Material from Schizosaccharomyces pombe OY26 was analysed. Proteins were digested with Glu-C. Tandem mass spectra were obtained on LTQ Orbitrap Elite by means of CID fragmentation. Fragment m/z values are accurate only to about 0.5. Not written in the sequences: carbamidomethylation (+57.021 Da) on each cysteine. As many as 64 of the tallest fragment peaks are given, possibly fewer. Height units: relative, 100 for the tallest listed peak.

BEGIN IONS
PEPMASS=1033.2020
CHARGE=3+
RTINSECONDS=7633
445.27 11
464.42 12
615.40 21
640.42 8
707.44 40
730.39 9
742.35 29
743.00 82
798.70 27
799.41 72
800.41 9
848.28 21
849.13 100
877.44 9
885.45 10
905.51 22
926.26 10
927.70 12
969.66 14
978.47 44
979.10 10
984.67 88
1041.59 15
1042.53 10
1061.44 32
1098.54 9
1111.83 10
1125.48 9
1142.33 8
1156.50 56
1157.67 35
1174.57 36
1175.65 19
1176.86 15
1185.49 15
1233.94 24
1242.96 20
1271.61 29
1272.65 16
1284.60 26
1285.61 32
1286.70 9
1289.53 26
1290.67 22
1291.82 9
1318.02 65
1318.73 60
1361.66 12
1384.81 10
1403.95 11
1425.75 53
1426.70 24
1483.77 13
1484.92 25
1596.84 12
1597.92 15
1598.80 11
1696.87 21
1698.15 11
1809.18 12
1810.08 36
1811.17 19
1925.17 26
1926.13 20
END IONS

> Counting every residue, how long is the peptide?
The peptide has 29 residues.

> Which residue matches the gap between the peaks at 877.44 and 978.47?
Here the gap is 101.03, a match for threonine (T) with its residue mass of 101.05.

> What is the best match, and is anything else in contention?
[Acetyl]-SEEQVNGVTQAVKALVLDPVTGEQVSKTE - firm

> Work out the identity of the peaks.
464.42 -> y4, 615.40 -> b5, 742.35 -> b14++ or y14-H2O++, 799.41 -> b15++, 848.28 -> b16++, 877.44 -> y8, 885.45 -> b8, 978.47 -> y9, 1156.50 -> y22++, 1174.57 -> y11, 1175.65 -> y11 M+1, 1185.49 -> b11 or y23++, 1271.61 -> y12-H2O, 1272.65 -> y12-H2O M+1, 1284.60 -> b12, 1289.53 -> y12, 1290.67 -> y12 M+1, 1318.02 -> b25++, 1361.66 -> b26++, 1384.81 -> y13-H2O or a13, 1483.77 -> b14, 1484.92 -> y28++, 1596.84 -> b15

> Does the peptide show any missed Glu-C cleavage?
Cleavage did not occur after E2, E3 and E23; the total is 3.

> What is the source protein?
Lysine--tRNA ligase, cytoplasmic (krs1, Q9UUE6), residues 2 to 30.

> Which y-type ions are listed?
y4, y8, y9, y11, y12, y22 and y28.

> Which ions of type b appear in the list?
b5, b8, b12, b14, b15, b16, b25 and b26.